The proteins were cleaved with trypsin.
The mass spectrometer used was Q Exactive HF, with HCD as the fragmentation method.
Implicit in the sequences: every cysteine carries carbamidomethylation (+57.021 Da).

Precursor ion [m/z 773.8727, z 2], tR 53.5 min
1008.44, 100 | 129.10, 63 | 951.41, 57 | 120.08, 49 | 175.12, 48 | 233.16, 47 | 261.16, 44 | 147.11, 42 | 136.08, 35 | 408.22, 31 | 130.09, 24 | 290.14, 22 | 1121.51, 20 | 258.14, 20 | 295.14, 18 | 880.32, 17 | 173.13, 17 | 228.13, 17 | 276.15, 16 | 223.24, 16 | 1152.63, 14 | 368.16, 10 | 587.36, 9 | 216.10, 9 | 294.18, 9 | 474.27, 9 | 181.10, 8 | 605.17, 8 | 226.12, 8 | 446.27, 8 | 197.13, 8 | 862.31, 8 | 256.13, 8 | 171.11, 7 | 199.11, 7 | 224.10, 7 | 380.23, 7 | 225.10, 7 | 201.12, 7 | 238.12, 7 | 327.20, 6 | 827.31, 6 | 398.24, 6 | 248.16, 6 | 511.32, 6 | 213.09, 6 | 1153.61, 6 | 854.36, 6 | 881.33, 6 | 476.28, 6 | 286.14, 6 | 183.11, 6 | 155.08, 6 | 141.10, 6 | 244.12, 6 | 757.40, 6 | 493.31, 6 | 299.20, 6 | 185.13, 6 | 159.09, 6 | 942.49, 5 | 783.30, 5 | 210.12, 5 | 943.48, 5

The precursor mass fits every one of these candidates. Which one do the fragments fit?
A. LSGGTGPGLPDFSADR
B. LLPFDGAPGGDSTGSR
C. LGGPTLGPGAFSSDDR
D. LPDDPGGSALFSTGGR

C

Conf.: near certain, 99%
Marked peaks: 120.08: imm. F | 171.11: b2 | 175.12: y1 | 210.12: b3-H2O | 226.12: int PGA | 228.13: b3 | 238.12: int GPT-H2O | 256.13: int GPT | 290.14: y2 | 408.22: b5-H2O | 854.36: y8 | 951.41: y9 | 1008.44: y10 | 1121.51: y11